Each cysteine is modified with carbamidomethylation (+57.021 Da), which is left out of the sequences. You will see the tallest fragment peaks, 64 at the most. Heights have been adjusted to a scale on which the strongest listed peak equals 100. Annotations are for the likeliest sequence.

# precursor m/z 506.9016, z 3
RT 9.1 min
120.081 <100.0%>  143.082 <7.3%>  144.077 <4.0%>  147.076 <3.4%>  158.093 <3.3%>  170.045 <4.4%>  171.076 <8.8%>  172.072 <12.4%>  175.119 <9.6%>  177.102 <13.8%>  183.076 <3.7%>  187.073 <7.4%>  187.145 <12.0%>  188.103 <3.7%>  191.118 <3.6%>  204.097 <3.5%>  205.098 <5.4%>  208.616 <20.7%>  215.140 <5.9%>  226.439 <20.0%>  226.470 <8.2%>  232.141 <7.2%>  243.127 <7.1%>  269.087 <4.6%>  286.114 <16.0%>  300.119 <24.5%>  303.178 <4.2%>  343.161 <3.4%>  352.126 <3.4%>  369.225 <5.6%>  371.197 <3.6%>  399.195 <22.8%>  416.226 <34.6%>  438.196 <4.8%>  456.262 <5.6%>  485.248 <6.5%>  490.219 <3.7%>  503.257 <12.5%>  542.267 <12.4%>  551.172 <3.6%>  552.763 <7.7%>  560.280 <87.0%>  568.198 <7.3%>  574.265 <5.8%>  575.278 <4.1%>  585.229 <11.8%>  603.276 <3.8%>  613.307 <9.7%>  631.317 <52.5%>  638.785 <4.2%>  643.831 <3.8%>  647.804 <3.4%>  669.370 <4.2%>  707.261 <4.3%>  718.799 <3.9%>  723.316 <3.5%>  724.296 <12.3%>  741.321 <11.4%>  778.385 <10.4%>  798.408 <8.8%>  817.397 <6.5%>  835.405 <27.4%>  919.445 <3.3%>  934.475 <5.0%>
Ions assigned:
y1: 175.119
y3: 303.178
y4: 416.226
y4^2: 208.616
y5: 503.257
y6: 560.280
y7: 631.317
y8: 778.385
y9: 835.405
y10: 934.475
b2: 172.072
b3: 286.114
b6: 585.229
b8: 741.321
y1-17: 158.093
y4-17: 399.195
y5-18: 485.248
y5-18^2: 243.127
y6-18: 542.267
y7-18: 613.307
y9-18: 817.397
b3-17: 269.087
b6-17: 568.198
b8-17: 724.296
a2: 144.077
internal P(ox)G-28: 143.082
internal P(ox)G: 171.076
internal GF-28: 177.102
internal GE: 187.073
internal GF: 205.098
internal P(ox)GE: 300.119
internal GEVG: 343.161
internal P(ox)GEVGF: 603.276
F immonium: 120.081
Possible sequences:
1) NGNP(ox)GEVGFAGSP(ox)GAR	70%
Observed mass: 1517.683 Da

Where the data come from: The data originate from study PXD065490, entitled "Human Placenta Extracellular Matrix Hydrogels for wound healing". Biological source: Homo sapiens. Sample conditions: material: decellularized placental extracellular matrix. Protein digestion was performed with trypsin. Recorded on Orbitrap Exploris 480.